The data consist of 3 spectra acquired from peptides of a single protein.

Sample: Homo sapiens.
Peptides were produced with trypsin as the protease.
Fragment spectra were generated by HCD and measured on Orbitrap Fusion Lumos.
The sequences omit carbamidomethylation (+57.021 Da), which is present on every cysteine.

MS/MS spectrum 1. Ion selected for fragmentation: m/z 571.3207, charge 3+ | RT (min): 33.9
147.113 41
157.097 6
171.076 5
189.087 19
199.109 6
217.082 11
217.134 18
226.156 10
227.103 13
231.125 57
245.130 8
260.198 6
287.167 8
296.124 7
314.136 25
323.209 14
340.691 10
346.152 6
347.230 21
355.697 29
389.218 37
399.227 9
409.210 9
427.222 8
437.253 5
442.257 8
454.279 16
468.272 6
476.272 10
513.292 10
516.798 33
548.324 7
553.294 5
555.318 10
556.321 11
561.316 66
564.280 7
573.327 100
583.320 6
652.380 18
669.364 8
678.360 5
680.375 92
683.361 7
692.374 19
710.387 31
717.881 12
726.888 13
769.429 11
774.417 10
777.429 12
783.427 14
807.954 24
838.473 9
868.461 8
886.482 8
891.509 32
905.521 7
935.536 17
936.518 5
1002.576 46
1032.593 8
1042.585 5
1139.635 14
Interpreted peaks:
y5	573.327
b6	680.375
b10-H2O++	561.316
b9	1002.576
y1	147.113
b7++	389.218
y9++	516.798
y6	710.387
y6++	355.697
int(PES)	314.136
y14++	807.954
y3	347.230
y6-H2O	692.374
int(ES-CO)	189.087
a6	652.380
y8	935.536
b4	454.279
b14++	783.427
b10	1139.635
int(PPK)	323.209
b13++	726.888
int(PE)	227.103
b7	777.429
b13-H2O++	717.881
int(ES)	217.082
b6++	340.691
y4	476.272
y5-H2O	555.318
int(PK)	226.156
b14-H2O++	774.417
y7	838.473
y5++	287.167
y9	1032.593
int(PESI)	427.222
int(PES-H2O)	296.124
y8++	468.272
a2	157.097
y2	260.198
int(PE-CO)	199.109
b4-NH3	437.253
Match: PSLRPEPPKHPESIK - 0.99

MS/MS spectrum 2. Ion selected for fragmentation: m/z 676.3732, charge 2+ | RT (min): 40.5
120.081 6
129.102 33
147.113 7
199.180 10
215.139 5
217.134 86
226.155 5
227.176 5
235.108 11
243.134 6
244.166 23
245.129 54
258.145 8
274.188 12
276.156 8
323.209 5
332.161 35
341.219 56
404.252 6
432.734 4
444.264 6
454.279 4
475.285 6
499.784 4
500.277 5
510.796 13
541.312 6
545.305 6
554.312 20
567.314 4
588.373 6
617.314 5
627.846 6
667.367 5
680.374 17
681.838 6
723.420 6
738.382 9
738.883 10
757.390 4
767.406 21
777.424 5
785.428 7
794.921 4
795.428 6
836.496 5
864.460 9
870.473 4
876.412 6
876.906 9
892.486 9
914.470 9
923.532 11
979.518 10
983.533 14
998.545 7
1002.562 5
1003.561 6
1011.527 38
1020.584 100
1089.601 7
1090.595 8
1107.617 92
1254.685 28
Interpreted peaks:
y9	1020.584
y10	1107.617
a2	217.134
y3	341.219
b2	245.129
b9	1011.527
b3	332.161
y1-H2O	129.102
y11	1254.685
y2	244.166
y10++	554.312
int(PSLRPE)	680.374
a9	983.533
y9++	510.796
int(FS)	235.108
y8	923.532
y10-NH3	1090.595
y1	147.113
y10-H2O	1089.601
b7	785.428
y6	723.420
imm F	120.081
y10-H2O++	545.305
y9-NH3	1003.561
y11++	627.846
prec-H2O++	667.367
y3-H2O	323.209
y7	836.496
y2-H2O	226.155
int(PSLR)	454.279
y5	567.314
Match: PFSPSLRPEPPK - 0.99

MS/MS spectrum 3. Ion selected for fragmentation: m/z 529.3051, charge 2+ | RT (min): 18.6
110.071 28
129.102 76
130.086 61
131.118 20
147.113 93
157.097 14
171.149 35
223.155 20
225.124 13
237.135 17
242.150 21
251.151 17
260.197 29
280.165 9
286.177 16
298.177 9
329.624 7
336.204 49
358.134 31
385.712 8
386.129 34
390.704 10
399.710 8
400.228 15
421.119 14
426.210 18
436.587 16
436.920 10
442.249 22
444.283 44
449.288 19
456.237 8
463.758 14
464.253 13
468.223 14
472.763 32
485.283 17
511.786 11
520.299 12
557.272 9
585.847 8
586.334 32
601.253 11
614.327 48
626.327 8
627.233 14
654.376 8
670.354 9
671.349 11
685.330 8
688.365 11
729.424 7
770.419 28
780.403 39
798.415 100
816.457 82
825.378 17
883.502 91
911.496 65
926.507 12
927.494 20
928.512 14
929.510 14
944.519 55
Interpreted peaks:
b7	798.415
y1	147.113
a8	883.502
y7	816.457
y1-H2O	129.102
b8	911.496
y1-NH3	130.086
y8	944.519
b5	614.327
y4	444.283
b7-H2O	780.403
a5	586.334
y8++	472.763
y2	260.197
a7	770.419
b2	242.150
y8-NH3	927.494
b4	485.283
y8-H2O++	463.758
y8-NH3++	464.253
b2-NH3	225.124
prec-H2O++	520.299
y8-H2O	926.507
b7-H2O++	390.704
int(PSL)	298.177
int(PSL-H2O)	280.165
b7++	399.710
y6	729.424
Match: IQSREPSLK - 0.99

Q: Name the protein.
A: Bromodomain-containing protein 4 (BRD4, O60885).

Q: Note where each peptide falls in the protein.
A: IQSREPSLK (637-645), PFSPSLRPEPPK (1124-1135), PSLRPEPPKHPESIK (1127-1141).

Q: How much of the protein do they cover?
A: In residues: 27 of 1362, or 2%.